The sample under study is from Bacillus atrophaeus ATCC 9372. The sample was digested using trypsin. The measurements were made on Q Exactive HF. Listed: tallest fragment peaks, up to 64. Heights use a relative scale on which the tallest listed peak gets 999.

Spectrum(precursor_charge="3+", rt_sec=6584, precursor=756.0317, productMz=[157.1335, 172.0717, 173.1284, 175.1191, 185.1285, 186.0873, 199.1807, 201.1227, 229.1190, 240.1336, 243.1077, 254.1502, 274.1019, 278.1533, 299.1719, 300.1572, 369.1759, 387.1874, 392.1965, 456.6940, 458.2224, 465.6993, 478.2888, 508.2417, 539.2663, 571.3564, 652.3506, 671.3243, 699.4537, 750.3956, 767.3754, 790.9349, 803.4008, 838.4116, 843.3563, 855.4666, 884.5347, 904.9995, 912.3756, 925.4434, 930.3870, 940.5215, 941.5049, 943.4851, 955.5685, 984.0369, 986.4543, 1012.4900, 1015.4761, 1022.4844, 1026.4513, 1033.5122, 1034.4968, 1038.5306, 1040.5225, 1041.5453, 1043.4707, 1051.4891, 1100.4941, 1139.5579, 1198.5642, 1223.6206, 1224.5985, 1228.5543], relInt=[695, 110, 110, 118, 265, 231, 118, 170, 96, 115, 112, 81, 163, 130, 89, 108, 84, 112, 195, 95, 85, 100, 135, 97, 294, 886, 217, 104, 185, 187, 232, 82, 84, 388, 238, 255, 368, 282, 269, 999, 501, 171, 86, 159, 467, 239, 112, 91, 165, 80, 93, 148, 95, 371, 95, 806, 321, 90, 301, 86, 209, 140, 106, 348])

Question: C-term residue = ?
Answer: That is lysine (K).

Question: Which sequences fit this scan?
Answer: NGAEDRAESIGQLSADIFNMK, 99%

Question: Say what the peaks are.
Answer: y2 278.1533, y3 392.1965, y4 539.2663, y5 652.3506, y6 767.3754, y7 838.4116, y8 925.4434, y9 1038.5306, y11 1223.6206, y18++ 1012.4900, b2 172.0717, b3 243.1077, b8 843.3563, b9 930.3870, b9++ 465.6993, b10 1043.4707, b11 1100.4941, b12 1228.5543, b13++ 671.3243, y15-H2O++ 803.4008, b9-H2O 912.3756, b9-H2O++ 456.6940, b10-NH3 1026.4513, b19-NH3++ 986.4543, b20-H2O++ 1051.4891, a10 1015.4761, internal SI-CO 173.1284, internal GQ 186.0873, internal SI 201.1227, internal DI 229.1190, internal SAD 274.1019, internal IGQ 299.1719, internal ADI 300.1572, internal ESIG 387.1874